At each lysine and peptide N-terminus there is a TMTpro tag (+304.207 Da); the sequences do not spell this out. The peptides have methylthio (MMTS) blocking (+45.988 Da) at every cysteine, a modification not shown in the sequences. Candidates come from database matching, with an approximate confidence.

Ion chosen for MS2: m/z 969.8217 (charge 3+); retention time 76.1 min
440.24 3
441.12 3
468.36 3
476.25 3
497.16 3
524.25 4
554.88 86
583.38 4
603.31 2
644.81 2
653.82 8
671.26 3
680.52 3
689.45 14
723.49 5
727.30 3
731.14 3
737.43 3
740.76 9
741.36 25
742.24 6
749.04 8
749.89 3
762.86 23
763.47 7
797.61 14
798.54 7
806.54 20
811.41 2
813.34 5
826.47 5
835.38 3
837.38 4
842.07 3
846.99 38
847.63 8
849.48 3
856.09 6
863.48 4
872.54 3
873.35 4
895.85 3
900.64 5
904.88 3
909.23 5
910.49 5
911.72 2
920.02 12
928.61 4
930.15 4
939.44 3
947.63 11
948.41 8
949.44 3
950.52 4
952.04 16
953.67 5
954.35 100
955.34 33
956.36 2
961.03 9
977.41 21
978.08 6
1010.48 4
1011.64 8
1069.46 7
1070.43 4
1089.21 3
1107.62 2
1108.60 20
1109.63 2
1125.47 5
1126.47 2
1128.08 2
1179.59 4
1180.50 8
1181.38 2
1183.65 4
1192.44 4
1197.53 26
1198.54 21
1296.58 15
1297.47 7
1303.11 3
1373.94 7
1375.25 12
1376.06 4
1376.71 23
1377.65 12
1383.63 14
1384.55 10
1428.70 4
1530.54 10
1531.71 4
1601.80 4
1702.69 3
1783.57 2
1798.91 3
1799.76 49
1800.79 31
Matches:
- KGAQDPTAFSVQDPWFCEAR [very high, 99%]
PTMs: only the fixed ones; Elemental formula: C117[13C]14H197N29[15N]4O37S2; Monoisotopic mass: 2906.4341 Da; Precursor mass error: +3.2 ppm; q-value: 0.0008; Source protein: Lysine-rich nucleolar protein 1 (KNOP1, Q1ED39); Location: 156-175; Protein's organism: Homo sapiens; Measured neutral mass: 2906.443 Da; Stretches of unproven order: G2-D5, P14-W15, C17-R20
Ions assigned:
y_7 954.35
b_5^2 554.88
y_15 1799.76
b_11-H2O^2 846.99
y_7 13C 955.34
y_15 13C 1800.79
y_9 1197.53
b_9^2 762.86
b_13^2 977.41
y_9 13C 1198.54
b_5 1108.60
b_10^2 806.54
y_10 1296.58
b_10-H2O^2 797.61
b_8^2 689.45
y_11 1383.63
b_12^2 920.02
y_11 13C 1384.55
y_12 1530.54
b_3-H2O or b_11-NH3^2 847.63
y_9-NH3 1180.50
y_8 1069.46
y_10 13C 1297.47
b_11^2 856.09
y_4 524.25
y_8 13C 1070.43
y_12 13C 1531.71
y_13 1601.80
b_1 737.43
y_5 671.26
y_14 1702.69
y_9-NH3 13C 1181.38
b_5 13C 1109.63

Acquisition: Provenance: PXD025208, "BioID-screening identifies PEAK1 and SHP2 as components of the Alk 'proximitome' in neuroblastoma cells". The analysed material came from Homo sapiens. Conditions of this sample: strain: neuroblastoma cell line expressing inducible ALK-BirA*; material: cells; extract: streptavidin pull-down of biotinylated proteins. The proteins had been digested by trypsin. Setup: Orbitrap Fusion Lumos, CID. Fragment tolerance: 0.5 m/z.